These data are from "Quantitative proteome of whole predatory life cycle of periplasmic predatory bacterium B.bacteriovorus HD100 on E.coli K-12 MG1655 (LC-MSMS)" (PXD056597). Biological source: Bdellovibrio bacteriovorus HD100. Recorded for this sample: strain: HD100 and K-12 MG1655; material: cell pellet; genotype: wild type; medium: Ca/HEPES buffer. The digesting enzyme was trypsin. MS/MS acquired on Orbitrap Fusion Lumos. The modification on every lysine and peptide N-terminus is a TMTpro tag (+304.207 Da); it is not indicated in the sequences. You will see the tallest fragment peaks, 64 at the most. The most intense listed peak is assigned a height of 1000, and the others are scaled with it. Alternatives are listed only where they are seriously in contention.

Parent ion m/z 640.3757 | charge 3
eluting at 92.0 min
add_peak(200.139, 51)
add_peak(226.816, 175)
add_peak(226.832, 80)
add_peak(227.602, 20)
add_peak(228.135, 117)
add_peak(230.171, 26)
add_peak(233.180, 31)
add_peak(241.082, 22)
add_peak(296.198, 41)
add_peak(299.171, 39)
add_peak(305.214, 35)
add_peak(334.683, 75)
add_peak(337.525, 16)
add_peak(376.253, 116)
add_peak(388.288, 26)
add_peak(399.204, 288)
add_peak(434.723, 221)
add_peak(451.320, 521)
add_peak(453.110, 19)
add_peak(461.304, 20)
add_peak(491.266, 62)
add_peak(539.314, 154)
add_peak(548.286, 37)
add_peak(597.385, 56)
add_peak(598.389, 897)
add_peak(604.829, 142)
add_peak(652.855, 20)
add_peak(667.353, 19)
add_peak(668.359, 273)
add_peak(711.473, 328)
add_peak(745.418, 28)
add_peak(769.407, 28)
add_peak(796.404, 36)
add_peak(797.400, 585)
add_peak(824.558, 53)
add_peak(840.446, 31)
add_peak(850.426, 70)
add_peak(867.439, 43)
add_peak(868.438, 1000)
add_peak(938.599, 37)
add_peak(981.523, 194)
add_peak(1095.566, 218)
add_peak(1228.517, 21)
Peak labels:
m/z 451.320: y1 +K
m/z 598.389: y2 +F
m/z 711.473: y3 +L
m/z 824.558: y4 +L
m/z 938.599: y5 +N
m/z 376.253: b1 +A
m/z 539.314: b2 +Y
m/z 668.359: b3 +E
m/z 797.400: b4 +E
m/z 868.438: b5 +A
m/z 981.523: b6 +L
m/z 1095.566: b7 +N
m/z 850.426: b5-H2O
m/z 769.407: a4
m/z 840.446: a5
m/z 200.139: int LN-CO
m/z 228.135: int LN
m/z 299.171: int ALN
m/z 305.214: tag ion
Assignment: AYEEALNLLFK (0.99)
Modified residues: only the fixed ones; Elemental formula: C78[13C]14H145N15[15N]4O24; Mass error: -0.4 ppm; Bond coverage: 10 of 10; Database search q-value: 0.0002; Protein's organism: Bdellovibrio bacteriovorus; Measured neutral mass: 1918.105 Da